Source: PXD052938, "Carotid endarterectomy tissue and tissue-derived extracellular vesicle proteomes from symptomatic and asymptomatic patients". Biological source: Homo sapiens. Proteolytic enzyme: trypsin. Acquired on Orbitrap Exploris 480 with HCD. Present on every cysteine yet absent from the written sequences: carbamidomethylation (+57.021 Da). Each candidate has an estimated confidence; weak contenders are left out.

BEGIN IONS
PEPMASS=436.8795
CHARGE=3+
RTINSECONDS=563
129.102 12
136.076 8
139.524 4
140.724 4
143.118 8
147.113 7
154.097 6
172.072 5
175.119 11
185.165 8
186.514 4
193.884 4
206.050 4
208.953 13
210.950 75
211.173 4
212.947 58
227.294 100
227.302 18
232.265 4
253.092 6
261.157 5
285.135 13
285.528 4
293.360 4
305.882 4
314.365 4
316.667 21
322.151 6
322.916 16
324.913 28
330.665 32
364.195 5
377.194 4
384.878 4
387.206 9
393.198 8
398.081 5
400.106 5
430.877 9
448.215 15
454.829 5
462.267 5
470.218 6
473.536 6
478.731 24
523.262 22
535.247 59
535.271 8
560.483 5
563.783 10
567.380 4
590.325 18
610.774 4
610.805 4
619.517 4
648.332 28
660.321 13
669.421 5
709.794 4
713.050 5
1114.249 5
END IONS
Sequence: [Gln->pyro-Glu]-QAGLGNHLSGSER
Conf.: almost certain, 99%
Modified residues: cyclisation to pyroglutamate on the N-terminus
Elemental formula: C53H85N19O20
Explained intensity: 23%
Cleavages seen: 8 of 12
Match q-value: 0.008
Source protein: Transforming growth factor-beta-induced protein ig-h3 (TGFBI, Q15582)
Residues: 397-409
Neutral mass: 1307.617 Da
Ion assignments: y1 175.119, b7-18(2+) 322.151, y7(2+) 393.198, precursor-18(3+) 430.877, y4 448.215, y9-17(2+) 470.218, y9(2+) 478.731, y5 535.247, y10(2+) 535.271, y11(2+) 563.783, y6 648.332